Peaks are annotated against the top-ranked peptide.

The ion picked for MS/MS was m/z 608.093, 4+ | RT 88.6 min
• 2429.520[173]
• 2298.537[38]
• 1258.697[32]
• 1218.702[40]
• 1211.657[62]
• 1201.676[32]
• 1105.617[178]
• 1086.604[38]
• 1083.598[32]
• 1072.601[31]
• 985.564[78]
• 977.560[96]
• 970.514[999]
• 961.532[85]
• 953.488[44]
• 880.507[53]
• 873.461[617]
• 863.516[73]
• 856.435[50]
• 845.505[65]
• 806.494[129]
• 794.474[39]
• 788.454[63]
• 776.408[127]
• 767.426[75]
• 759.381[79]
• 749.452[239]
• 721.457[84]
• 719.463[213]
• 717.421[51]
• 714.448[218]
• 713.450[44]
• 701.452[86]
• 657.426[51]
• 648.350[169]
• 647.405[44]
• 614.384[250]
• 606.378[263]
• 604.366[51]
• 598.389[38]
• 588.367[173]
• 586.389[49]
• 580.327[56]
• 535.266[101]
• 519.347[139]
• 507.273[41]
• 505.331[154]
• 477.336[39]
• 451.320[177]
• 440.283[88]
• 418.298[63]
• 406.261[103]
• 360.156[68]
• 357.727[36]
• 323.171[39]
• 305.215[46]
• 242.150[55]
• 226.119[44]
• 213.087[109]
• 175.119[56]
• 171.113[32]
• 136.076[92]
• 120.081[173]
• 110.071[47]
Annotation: 175.119 y1 +R, 535.266 y4 +C(cam)SL, 648.350 y5 +L, 776.408 y6 +Q, 873.461 y7 +P, 970.514 y8 +P, 1083.598 y9 +L, 1211.657 y11 +GA, 406.261 b1 +(tmtpro)-T, 519.347 b2 +L, 606.378 b3 +S, 719.463 b4 +L, 806.494 b5 +S, 863.516 b6 +G, 977.560 b7 +N, 1105.617 b8 +Q, 1218.702 b9 +L, 759.381 y6-NH3, 856.435 y7-NH3, 953.488 y8-NH3, 588.367 b3-H2O, 701.452 b4-H2O, 845.505 b6-H2O, 1201.676 b9-NH3, 1258.697 b10-NH3, 171.113 LG internal, 226.119 PQ internal, 242.150 QL internal, 323.171 PPQ internal, 305.215 cleaved tag
Candidate: (tmtpro)-TLSLSGNQLGALPPQLC(cam)SLR [99%]
Modifications: a TMTpro tag on the N-terminus and carbamidomethylation on C17 | Molecular formula: C99[13C]7H182N28[15N]2O32S | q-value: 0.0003 | Protein match: Leucine-rich repeat-containing protein 57 (Lrrc57, Q5FVI3) | Protein's organism: Rattus norvegicus

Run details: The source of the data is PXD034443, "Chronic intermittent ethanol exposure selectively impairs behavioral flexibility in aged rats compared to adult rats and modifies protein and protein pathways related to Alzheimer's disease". Sampled organism(s): Rattus norvegicus. Sample conditions: material: hippocampus; time: aged (70 weeks old at start); tmt mix: ethanol gavage and water gavage rats; fraction: 15. Digest: trypsin. The measurements were made on Q Exactive HF.